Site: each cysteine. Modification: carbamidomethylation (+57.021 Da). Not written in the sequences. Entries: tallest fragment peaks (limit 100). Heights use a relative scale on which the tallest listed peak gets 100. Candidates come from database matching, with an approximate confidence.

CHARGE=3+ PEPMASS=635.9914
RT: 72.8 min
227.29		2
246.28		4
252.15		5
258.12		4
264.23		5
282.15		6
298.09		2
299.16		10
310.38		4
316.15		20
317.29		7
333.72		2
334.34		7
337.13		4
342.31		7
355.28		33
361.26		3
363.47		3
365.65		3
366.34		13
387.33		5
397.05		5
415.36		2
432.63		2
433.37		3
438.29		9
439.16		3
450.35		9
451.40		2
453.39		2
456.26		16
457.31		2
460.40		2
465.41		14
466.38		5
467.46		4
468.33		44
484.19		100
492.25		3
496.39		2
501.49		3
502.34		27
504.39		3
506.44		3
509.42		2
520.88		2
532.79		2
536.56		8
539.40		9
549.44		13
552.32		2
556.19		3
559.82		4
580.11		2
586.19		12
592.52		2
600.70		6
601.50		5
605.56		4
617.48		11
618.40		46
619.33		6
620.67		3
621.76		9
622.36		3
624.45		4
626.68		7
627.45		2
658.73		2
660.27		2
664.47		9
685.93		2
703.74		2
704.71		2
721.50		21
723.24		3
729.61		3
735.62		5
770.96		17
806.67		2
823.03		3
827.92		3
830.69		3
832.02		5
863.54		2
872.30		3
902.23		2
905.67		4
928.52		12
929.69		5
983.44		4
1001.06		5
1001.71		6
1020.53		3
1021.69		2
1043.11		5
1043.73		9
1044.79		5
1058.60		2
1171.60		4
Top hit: NEEDATELVGLAQAVNAR[Label:13C(6)] (confidence 99%)
Elemental formula: C72[13C]6H130N24O31; Error: -0.6 ppm; Share of listed intensity explained: 21%; Bond coverage: 8 of 17; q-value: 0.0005; Protein's organism: Mus musculus; Observed mass: 1904.952 Da
Marked peaks: {"366.34": "y3", "465.41": "y4", "536.56": "y5", "664.47": "y6", "735.62": "y7", "905.67": "y9", "660.27": "b6", "1058.60": "b10", "1171.60": "b11", "586.19": "b11++", "621.76": "b12++", "721.50": "b14++", "770.96": "b15++", "355.28": "b3-H2O", "466.38": "y4 M+1"}

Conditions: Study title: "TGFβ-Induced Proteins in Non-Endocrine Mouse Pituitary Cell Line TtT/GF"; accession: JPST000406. organism=Mus musculus. Sample conditions: strain: TtT/GF; material: cultured cells; silac mix: vehicle (light) and SB431542 TGFβ receptor I inhibitor (heavy); fraction: fraction 2. Protease used: trypsin. Instrument | LTQ Orbitrap. Fragments were measured at unit resolution, so match them within 0.5 m/z.